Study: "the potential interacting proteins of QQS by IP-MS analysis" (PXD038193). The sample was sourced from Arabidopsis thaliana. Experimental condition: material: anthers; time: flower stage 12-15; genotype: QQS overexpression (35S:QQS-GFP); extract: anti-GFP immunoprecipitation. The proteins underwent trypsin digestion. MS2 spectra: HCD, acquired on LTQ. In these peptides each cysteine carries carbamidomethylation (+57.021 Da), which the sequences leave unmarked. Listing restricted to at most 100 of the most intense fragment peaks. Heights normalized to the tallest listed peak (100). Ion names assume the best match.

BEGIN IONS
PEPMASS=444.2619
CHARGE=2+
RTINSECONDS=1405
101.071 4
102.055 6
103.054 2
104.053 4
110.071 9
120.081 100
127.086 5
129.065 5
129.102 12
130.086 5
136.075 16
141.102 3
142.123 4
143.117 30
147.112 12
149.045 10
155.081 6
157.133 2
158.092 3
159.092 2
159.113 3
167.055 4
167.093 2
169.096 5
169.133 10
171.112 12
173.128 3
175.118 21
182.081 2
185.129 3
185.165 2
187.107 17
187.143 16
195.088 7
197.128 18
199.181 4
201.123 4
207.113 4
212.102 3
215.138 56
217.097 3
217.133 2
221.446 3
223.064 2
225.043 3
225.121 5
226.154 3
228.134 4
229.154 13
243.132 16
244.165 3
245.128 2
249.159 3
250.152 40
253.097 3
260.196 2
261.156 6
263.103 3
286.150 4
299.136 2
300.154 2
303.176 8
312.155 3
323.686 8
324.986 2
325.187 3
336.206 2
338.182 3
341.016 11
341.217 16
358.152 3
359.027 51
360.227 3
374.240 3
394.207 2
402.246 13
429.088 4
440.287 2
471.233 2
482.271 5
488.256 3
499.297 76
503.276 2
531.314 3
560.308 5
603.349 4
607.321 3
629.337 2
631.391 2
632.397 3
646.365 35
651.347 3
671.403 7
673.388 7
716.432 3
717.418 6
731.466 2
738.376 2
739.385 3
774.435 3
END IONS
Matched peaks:
| m/z | ion |
|---|---|
| 147.112 | y1 +K |
| 261.156 | y2 +N |
| 374.240 | y3 +I |
| 503.276 | y4 +E |
| 560.308 | y5 +G |
| 673.388 | y6 +L |
| 774.435 | y7 +T |
| 215.138 | b2 +LT |
| 129.102 | y1-H2O |
| 130.086 | y1-NH3 |
| 197.128 | b2-H2O |
| 187.143 | a2 |
| 102.055 | immonium E |
Best hit: LTLGEINK, 0.99
Molecular formula: C39H70N10O13
Error: -3.5 ppm
Matched intensity: 17%
Bond coverage: 7 of 7
Observed mass: 886.509 Da
Residues whose order the peaks leave open: none